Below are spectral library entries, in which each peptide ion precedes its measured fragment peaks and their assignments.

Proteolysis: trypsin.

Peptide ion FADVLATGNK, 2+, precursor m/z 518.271
{216.13, 49}
{219.11, 40} [b2]
{263.15, 31}
{266.15, 26}
{283.19, 42}
{286.13, 44}
{300.16, 24} [y3-H2O]
{318.17, 47} [y3]
{325.15, 24}
{328.18, 63} [int. DVL]
{334.13, 375} [b3]
{359.04, 26}
{371.11, 24}
{382.17, 66}
{384.18, 29}
{386.24, 31}
{386.50, 31}
{387.11, 38}
{387.15, 59}
{387.20, 25}
{393.21, 42}
{394.16, 36}
{398.98, 36}
{399.21, 51}
{401.21, 28} [y4-H2O]
{402.19, 86} [y4-NH3]
{405.21, 179} [a4]
{416.73, 50}
{419.15, 48}
{419.22, 302} [y4]
{424.21, 31}
{428.24, 24}
{433.20, 148} [b4]
{447.17, 31}
{448.13, 31}
{452.14, 24}
{452.25, 28}
{453.20, 32}
{454.23, 35}
{454.68, 36}
{455.22, 72}
{456.16, 53}
{457.25, 51}
{458.22, 24}
{466.21, 30}
{469.22, 29}
{472.24, 61} [y5-H2O]
{473.23, 28} [y5-NH3]
{473.27, 27}
{478.68, 27}
{479.19, 50}
{480.26, 31}
{485.26, 52}
{486.72, 33}
{487.20, 25}
{487.26, 34}
{487.76, 44}
{490.26, 540} [y5]
{491.22, 44}
{500.70, 46}
{501.27, 34}
{501.31, 35}
{509.13, 27}
{510.71, 53}
{511.96, 54}
{512.24, 24}
{527.28, 24}
{542.29, 46}
{546.28, 97} [b5]
{547.27, 29}
{551.30, 30}
{553.29, 34}
{556.30, 27}
{573.30, 79}
{578.25, 27}
{585.32, 30}
{585.33, 55} [y6-H2O]
{586.31, 30}
{586.32, 49} [y6-NH3]
{589.32, 40}
{603.34, 799} [y6]
{608.31, 33}
{615.36, 38}
{619.60, 31}
{650.37, 30}
{655.85, 25}
{659.35, 29}
{672.39, 79}
{702.41, 261} [y7]
{737.41, 193}
{776.31, 31}
{786.30, 29}
{799.42, 31} [y8-H2O]
{817.44, 1000} [y8]
{818.50, 49}
{820.99, 27}
{834.46, 222}
{836.46, 32}
{888.48, 390} [y9]
{958.52, 30}
Confidence: 0.99

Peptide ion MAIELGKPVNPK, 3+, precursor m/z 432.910
{110.25, 27}
{214.15, 23}
{215.13, 56}
{225.19, 31}
{226.15, 62}
{240.17, 53}
{243.13, 64} [int. IE]
{244.13, 32}
{244.15, 106}
{244.16, 163} [y2]
{266.14, 23}
{277.66, 26} [y5(2+)]
{284.18, 21}
{286.17, 43}
{293.15, 23}
{296.16, 30}
{299.20, 114} [int. LGK]
{300.15, 22}
{309.19, 30}
{310.14, 20}
{311.17, 183}
{312.80, 21}
{314.17, 80}
{314.18, 22}
{316.17, 64} [b3]
{322.18, 23}
{325.20, 26}
{337.19, 33}
{340.18, 25}
{341.19, 63} [y3-NH3]
{341.71, 28} [y6(2+)]
{349.21, 24}
{354.21, 30}
{356.21, 36}
{356.23, 23}
{358.20, 225} [y3]
{364.23, 35}
{369.17, 27}
{369.21, 21}
{370.17, 27}
{370.73, 26}
{371.19, 25}
{382.19, 28}
{384.22, 41}
{397.21, 33}
{406.23, 35}
{408.22, 26}
{409.24, 39}
{410.23, 32}
{412.23, 23} [b8-NH3(2+)]
{423.22, 25}
{426.24, 38}
{428.18, 23}
{428.24, 31}
{439.25, 68}
{439.27, 33}
{440.24, 35}
{445.21, 37} [b4]
{450.23, 22}
{451.26, 62}
{457.28, 22} [y4]
{461.76, 24} [b9-NH3(2+)]
{462.23, 30}
{468.25, 25}
{473.77, 89}
{479.25, 160}
{482.24, 24}
{485.27, 26}
{495.32, 49}
{508.27, 24}
{537.41, 21}
{541.25, 23}
{547.83, 30} [y10(2+)]
{554.32, 1000} [y5]
{567.31, 32} [b11-NH3(2+)]
{578.36, 25}
{580.34, 23}
{582.36, 26}
{583.35, 113} [y11(2+)]
{593.31, 32}
{607.36, 21}
{609.37, 56}
{618.36, 22}
{624.36, 36}
{638.34, 38}
{682.40, 51}
{682.42, 115} [y6]
{703.37, 55}
{709.43, 23}
{738.40, 62}
{739.44, 301} [y7]
{740.44, 318}
{789.46, 21}
{834.49, 33}
{852.49, 29}
{852.52, 88}
{852.53, 87} [y8]
{890.53, 21}
{963.55, 30} [y9-H2O]
{981.57, 237} [y9]
Confidence: 0.99

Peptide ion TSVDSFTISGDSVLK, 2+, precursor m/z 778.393
{244.09, 22}
{260.19, 41} [y2]
{270.14, 149} [b3-H2O]
{271.13, 32}
{271.14, 31}
{302.13, 55} [int. SVD]
{313.18, 20}
{323.16, 19}
{341.22, 21}
{373.13, 34}
{398.27, 23}
{403.18, 174} [b4]
{404.17, 27}
{410.16, 20}
{428.17, 21}
{428.28, 21} [y4-H2O]
{431.18, 26}
{431.22, 22}
{433.17, 23}
{434.19, 21}
{434.20, 19}
{437.16, 50}
{444.20, 31}
{446.29, 75} [y4]
{449.20, 20}
{451.17, 48}
{454.19, 44}
{457.26, 27}
{463.22, 40}
{472.19, 52} [b5-H2O]
{473.20, 26}
{487.23, 23}
{490.21, 124} [b5]
{502.18, 56}
{502.28, 24}
{505.22, 35}
{518.22, 28}
{518.25, 27}
{520.20, 27}
{532.24, 55}
{536.27, 23}
{539.35, 31}
{551.25, 24}
{552.22, 22}
{555.24, 34}
{561.32, 31} [y5]
{564.26, 24}
{583.24, 48}
{583.27, 51}
{591.27, 90}
{601.26, 104}
{609.28, 72} [a6]
{618.34, 208} [y6]
{619.27, 170} [b6-H2O]
{620.35, 33}
{621.23, 21}
{621.25, 19}
{623.29, 36}
{625.81, 23} [y12-H2O(2+)]
{634.33, 58}
{637.28, 104} [b6]
{639.81, 19}
{645.31, 24}
{651.29, 40}
{663.33, 54}
{665.84, 29}
{675.35, 35} [y13-H2O(2+)]
{700.37, 19}
{701.34, 31}
{702.30, 74}
{705.37, 775} [y7]
{719.34, 35}
{720.31, 221} [b7-H2O]
{724.36, 20}
{738.33, 105} [b7]
{747.37, 53}
{755.40, 31}
{818.46, 366} [y8]
{833.40, 78} [b8-H2O]
{851.41, 34} [b8]
{919.50, 349} [y9]
{920.43, 27} [b9-H2O]
{921.44, 35}
{987.46, 26}
{1002.42, 28}
{1010.52, 38}
{1019.50, 33}
{1066.57, 122} [y10]
{1153.60, 68} [y11]
{1268.63, 108} [y12]
{1273.61, 57}
{1330.64, 179}
{1349.69, 72} [y13-H2O]
{1367.69, 86} [y13]
{1453.72, 55}
{1518.75, 61}
{1537.76, 312}
{1555.67, 25}
{1555.77, 1000} [precursor]
{1558.75, 291}
Confidence: 0.99

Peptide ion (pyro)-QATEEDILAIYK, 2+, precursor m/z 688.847
{231.09, 71} [int. TE]
{238.12, 63}
{255.16, 45}
{257.12, 49}
{266.11, 100} [b3-H2O]
{273.07, 62}
{284.12, 223} [b3]
{310.17, 719} [y2]
{314.13, 48}
{329.20, 57}
{338.17, 61}
{341.22, 62}
{342.12, 46}
{342.19, 120}
{342.20, 57}
{342.21, 67}
{353.22, 57}
{367.16, 67}
{374.12, 160} [int. EED]
{395.15, 499} [b4-H2O]
{395.17, 59}
{412.30, 43}
{413.16, 621} [b4]
{413.24, 140} [int. DILA]
{423.25, 576} [y3]
{427.21, 56}
{439.14, 52}
{453.23, 46}
{454.29, 107}
{457.16, 90}
{459.20, 46}
{466.15, 44}
{469.19, 76}
{475.16, 172}
{487.20, 104}
{494.29, 1000} [y4]
{499.33, 63}
{510.19, 49}
{515.20, 49}
{523.22, 55}
{523.81, 56}
{524.20, 240} [b5-H2O]
{524.26, 91}
{526.32, 58}
{542.21, 260} [b5]
{542.28, 139}
{555.30, 61}
{556.78, 75}
{558.78, 50}
{559.23, 65}
{565.29, 64}
{568.29, 99}
{582.28, 51}
{583.26, 72}
{589.31, 89} [y10-NH3(2+)]
{599.36, 45}
{604.20, 50}
{607.37, 647} [y5]
{614.37, 70}
{621.21, 116}
{630.26, 51}
{633.83, 57}
{635.31, 74}
{639.22, 223} [b6-H2O]
{640.34, 49}
{646.38, 55}
{657.23, 687} [b6]
{657.83, 57}
{680.34, 96} [precursor-NH3(2+)]
{684.33, 78}
{715.41, 57}
{720.46, 435} [y6]
{720.48, 88}
{721.35, 51}
{722.47, 116}
{726.32, 61}
{735.30, 68}
{736.35, 46}
{742.33, 144}
{752.31, 173} [b7-H2O]
{754.35, 61}
{770.32, 158} [b7]
{834.37, 49}
{834.49, 56}
{835.49, 865} [y7]
{837.46, 43}
{865.38, 55} [b8-H2O]
{883.40, 74} [b8]
{925.45, 57}
{946.52, 170} [y8-H2O]
{948.47, 50}
{954.46, 138} [b9]
{964.53, 770} [y8]
{965.56, 101}
{1039.54, 43}
{1052.56, 45}
{1075.56, 51} [y9-H2O]
{1093.59, 75} [y9]
{1094.57, 74}
{1340.66, 381}
Confidence: 0.99

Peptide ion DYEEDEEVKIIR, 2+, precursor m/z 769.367
{251.10, 21} [a2]
{279.09, 28} [b2]
{401.29, 23} [y3]
{408.13, 20} [b3]
{529.37, 26} [y4]
{537.17, 12} [b4]
{556.80, 14} [y9-H2O(2+)]
{629.44, 12}
{630.32, 30} [y10(2+)]
{652.20, 18} [b5]
{757.49, 21} [y6]
{886.52, 15} [y7]
{910.29, 15} [b7]
{1001.56, 33} [y8]
{1099.58, 10}
{1130.61, 10} [y9]
{1422.70, 42} [y11]
{1455.65, 23}
{1519.71, 88}
{1537.73, 1000} [precursor]
{1541.13, 21}
Confidence: 0.99